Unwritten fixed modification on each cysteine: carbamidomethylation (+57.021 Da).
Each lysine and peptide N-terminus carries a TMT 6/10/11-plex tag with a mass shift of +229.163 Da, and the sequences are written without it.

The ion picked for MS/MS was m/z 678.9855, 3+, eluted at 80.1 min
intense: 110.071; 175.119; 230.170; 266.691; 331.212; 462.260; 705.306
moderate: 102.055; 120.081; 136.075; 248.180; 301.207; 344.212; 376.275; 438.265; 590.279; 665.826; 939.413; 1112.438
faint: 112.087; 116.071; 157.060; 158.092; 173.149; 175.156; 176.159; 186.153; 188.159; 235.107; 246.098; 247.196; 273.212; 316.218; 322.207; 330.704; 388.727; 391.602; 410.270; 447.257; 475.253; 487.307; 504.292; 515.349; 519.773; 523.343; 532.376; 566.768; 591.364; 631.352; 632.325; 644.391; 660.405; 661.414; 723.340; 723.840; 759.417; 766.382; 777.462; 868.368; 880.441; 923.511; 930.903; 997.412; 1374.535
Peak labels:
| m/z | ion |
|---|---|
| 175.119 | y1 +R |
| 532.376 | y2 +K |
| 266.691 | y2^2 |
| 661.414 | y3 +E |
| 331.212 | y3^2 |
| 388.727 | y4^2 +D |
| 923.511 | y5 +F |
| 462.260 | y5^2 |
| 519.773 | y6^2 +D |
| 665.826 | y8^2 +YE |
| 723.340 | y9^2 +D |
| 344.212 | b1 +N |
| 475.253 | b2 +M |
| 590.279 | b3 +D |
| 705.306 | b4 +D |
| 868.368 | b5 +Y |
| 997.412 | b6 +E |
| 1112.438 | b7 +D |
| 1374.535 | b9 +FD |
| 158.092 | y1-NH3 |
| 515.349 | y2-NH3 |
| 644.391 | y3-NH3 |
| 322.207 | y3-H2O^2 |
| 759.417 | y4-NH3 |
| 316.218 | a1 |
| 447.257 | a2 |
| 487.307 | EK internal |
| 102.055 | immonium E |
| 112.087 | immonium R-NH3 |
| 120.081 | immonium F |
| 136.075 | immonium Y |
| 230.170 | intact tag |
| 723.840 | y9^2 13C |
Sequence: NMDDYEDFDEKR (confidence 99%)
Modified residues: only the fixed ones | Formula: C81[13C]8H133N19[15N]2O31S | Monoisotopic mass: 2033.9406 Da | Precursor mass error: -2.9 ppm | Intensity explained: 70% | Bonds covered: 11 of 11 | From protein: G-protein coupled receptor-associated protein LMBRD2 (Lmbrd2, Q8C561) | Location: 286-297 | Protein's organism: Mus musculus | Neutral mass: 2033.935 Da | Stretches of unproven order: none

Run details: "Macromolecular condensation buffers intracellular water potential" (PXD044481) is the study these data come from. organism=Mus musculus. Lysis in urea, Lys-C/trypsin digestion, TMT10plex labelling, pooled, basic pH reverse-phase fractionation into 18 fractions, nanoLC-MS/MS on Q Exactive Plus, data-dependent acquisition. The sample: material: primary lung fibroblasts; tmt channels: control, hypoosmotic, hyperosmotic, low temperature, high temperature (duplicates) mixed in one run. For digestion, trypsin was used. Fragmented by HCD.